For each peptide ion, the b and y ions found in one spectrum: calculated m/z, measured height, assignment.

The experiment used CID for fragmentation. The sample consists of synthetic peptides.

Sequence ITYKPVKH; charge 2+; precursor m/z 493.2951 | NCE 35
156.077	29% y1
215.139	4% b2
284.172	2% y2
302.179	1% b5(2+)
378.202	3% b3
383.240	2% y3
386.229	12% y6(2+)
415.760	7% b7(2+)
436.753	20% y7(2+)
480.293	39% y4
506.297	7% b4
603.350	3% b5
608.388	10% y5
702.419	10% b6
771.451	15% y6
830.513	100% b7
872.499	2% y7

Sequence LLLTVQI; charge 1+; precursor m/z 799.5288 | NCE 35
260.160	7% y2
340.259	3% b3
359.229	6% y3
441.307	14% b4
460.277	13% y4
540.376	100% b5
573.361	29% y5
668.434	84% b6
686.445	12% y6

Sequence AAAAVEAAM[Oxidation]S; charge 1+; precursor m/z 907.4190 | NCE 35
285.156	1% b4
384.224	3% b5
395.159	2% y4
513.267	16% b6
524.202	11% y5
584.304	34% b7
623.271	5% y6
655.341	59% b8
694.308	5% y7
765.345	6% y8
802.376	100% b9

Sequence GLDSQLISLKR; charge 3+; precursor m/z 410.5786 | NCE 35
171.113	8% b2
252.169	2% y4(2+)
286.140	2% b3
429.282	1% y7(2+)
472.798	5% y8(2+)
530.311	100% y9(2+)